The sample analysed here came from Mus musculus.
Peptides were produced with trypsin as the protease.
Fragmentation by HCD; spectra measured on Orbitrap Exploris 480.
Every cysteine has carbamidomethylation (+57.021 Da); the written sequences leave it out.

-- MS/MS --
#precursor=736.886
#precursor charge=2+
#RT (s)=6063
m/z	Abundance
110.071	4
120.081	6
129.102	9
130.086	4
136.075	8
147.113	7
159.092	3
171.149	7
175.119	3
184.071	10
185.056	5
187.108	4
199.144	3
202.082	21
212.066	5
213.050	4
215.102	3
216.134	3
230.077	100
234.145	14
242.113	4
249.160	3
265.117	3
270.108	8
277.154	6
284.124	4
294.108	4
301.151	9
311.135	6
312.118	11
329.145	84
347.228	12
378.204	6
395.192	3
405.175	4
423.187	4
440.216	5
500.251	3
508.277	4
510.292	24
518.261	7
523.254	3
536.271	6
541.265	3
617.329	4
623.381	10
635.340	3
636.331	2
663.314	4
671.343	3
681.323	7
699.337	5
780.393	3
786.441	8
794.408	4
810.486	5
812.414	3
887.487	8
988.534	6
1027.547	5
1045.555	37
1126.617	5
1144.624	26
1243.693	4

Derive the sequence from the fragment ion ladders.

With a charge of 2+, the precursor at m/z 736.886 amounts to 1471.757 Da as a neutral molecule.

From the C-terminus, the y series, with water plus one proton (19.018) as its origin:
y1 147.113: +128.095 = K
y2 234.145: +87.032 = S
y3 347.228: +113.083 = L/I
y4 510.292: +163.064 = Y
y5 623.381: +113.089 = L/I
y6 786.441: +163.060 = Y
y7 887.487: +101.046 = T
y8 988.534: +101.047 = T
y9 1045.555: +57.021 = G
y10 1144.624: +99.069 = V
y11 1243.693: +99.069 = V
Mass difference, last y ion to MH+: 229.07 = maybe D + N; order not shown

Stepping through the b ions from the N-terminus, beginning from a proton (1.007):
b2 230.077: +229.070 = maybe D + N; order not shown
b3 329.145: +99.068 = V

What the steps support is (229.070 Da)VVGTTYLYLSK; they leave the rest open. Read L as L or I.

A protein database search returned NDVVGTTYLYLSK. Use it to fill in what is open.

229.070 = ND (calculated 229.070)
The whole peptide comes to 1471.756 Da, against 1471.757 measured.

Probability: 0.99
Assigned peaks: 230.08 (b2+), 329.15 (b3+), 1045.56 (y9+), 1144.62 (y10+), 510.29 (y4+), 202.08 (a2+), 234.15 (y2+), 347.23 (y3+), 312.12 (b3-NH3+), 623.38 (y5+), 301.15 (a3+), 129.10 (y1-H2O+), 786.44 (y6+), 136.08 (immonium Y), 887.49 (y7+), 147.11 (y1+), 171.15 (int(VV-CO)), 988.53 (y8+), 277.15 (int(YL)), 311.14 (b3-H2O+), 378.20 (int(TYL)), 1027.55 (y9-H2O+), 212.07 (b2-H2O+), 440.22 (int(YLY)), 1126.62 (y10-H2O+), 213.05 (b2-NH3+), 423.19 (int(GTTY)), 187.11 (int(DV-CO)), 130.09 (y1-NH3+), 1243.69 (y11+), 265.12 (int(TY)), 216.13 (y2-H2O+), 249.16 (int(YL-CO)), 541.27 (int(TYLY)), 215.10 (int(DV)), 199.14 (int(VV))